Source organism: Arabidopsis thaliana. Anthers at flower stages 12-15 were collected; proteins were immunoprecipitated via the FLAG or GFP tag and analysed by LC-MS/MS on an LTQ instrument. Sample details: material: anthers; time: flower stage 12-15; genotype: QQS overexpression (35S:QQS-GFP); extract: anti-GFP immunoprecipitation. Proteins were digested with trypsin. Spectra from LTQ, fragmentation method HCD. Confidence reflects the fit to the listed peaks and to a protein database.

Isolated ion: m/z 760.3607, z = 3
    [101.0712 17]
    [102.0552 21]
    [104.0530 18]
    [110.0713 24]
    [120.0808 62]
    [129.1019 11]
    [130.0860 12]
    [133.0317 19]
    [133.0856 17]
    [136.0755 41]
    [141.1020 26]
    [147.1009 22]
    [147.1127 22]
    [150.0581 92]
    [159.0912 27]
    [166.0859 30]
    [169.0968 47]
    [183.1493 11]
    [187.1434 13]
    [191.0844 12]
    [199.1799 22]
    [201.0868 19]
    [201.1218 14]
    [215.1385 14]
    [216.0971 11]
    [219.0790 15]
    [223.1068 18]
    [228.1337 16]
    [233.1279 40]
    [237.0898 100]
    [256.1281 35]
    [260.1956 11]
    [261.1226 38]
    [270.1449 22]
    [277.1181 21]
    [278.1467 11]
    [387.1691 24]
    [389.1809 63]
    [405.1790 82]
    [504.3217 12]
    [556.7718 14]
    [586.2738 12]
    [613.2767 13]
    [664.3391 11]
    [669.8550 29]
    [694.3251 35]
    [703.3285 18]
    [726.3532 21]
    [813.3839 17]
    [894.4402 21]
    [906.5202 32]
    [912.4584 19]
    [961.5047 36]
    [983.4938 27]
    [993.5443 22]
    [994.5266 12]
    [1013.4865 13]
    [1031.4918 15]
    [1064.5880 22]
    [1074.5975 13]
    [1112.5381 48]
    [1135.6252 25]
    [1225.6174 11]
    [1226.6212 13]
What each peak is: 101.07 (immonium Q) | 102.06 (immonium E) | 104.05 (immonium M) | 110.07 (immonium H) | 120.08 (immonium F) | 150.06 (y1+) | 219.08 (y2-H2O+) | 237.09 (y2+) | 256.13 (internal PAS) | 387.17 (y4-H2O+) | 405.18 (y4+) | 556.77 (b10++) | 613.28 (b5+) | 726.35 (b6+) | 813.38 (b7+) | 894.44 (b8-H2O+) | 912.46 (b8+) | 983.49 (b9+) | 1013.49 (b19-NH3++) | 1112.54 (b10+) | 1225.62 (b11+) | 1226.62 (b11+ iso1)
Suggested sequence: AFHEQLSVAEITNSAFEPASM
ID confidence: near certain, 99%
Alternative assignments: none in contention
Mods: none; Formula: C100H151N25O34S; Monoisotopic mass: 2278.0576 Da; Precursor error: +1.2 ppm; Share of listed intensity explained: 43%; Cleavages seen: 10 of 20; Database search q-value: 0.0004; Specificity: one end was not made by the enzyme